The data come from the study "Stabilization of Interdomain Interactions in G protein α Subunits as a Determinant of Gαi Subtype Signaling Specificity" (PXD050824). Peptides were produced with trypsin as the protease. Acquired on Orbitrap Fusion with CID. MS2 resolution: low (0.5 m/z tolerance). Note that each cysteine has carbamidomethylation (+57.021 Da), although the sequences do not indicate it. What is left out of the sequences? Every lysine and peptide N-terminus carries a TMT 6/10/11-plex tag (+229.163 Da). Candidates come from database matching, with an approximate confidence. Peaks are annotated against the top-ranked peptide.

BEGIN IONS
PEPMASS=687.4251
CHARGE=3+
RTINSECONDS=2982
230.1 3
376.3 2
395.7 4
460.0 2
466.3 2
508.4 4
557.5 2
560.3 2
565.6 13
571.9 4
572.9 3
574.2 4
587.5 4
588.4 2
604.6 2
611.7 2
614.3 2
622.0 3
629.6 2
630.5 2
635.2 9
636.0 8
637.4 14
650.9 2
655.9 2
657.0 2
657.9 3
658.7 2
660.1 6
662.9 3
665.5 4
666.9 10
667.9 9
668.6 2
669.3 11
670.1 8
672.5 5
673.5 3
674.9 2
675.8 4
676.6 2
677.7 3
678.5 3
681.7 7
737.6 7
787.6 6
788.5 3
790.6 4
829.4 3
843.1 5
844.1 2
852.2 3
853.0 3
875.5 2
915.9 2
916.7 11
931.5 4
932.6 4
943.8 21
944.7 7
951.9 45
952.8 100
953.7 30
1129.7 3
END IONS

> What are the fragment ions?
  790.6 y3
  1129.7 y6
  565.6 y6 2+
  637.4 y8 2+
  737.6 y10 2+
  587.5 b1
  787.6 b3
  931.5 b5
  466.3 b5 2+
  571.9 b7 2+
  843.1 b10 2+
  788.5 b3 13C

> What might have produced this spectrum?
KAEGSPNQGKK
Est. probability: 99%

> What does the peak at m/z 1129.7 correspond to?
What appears at m/z 1129.7 is y6, namely the last 6 residues (PNQGKK), charge 1+.

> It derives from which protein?
Ribosome-binding protein 1 (RRBP1, Q9P2E9), residues 579 to 589.

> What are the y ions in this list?
y3, y6, y8 and y10.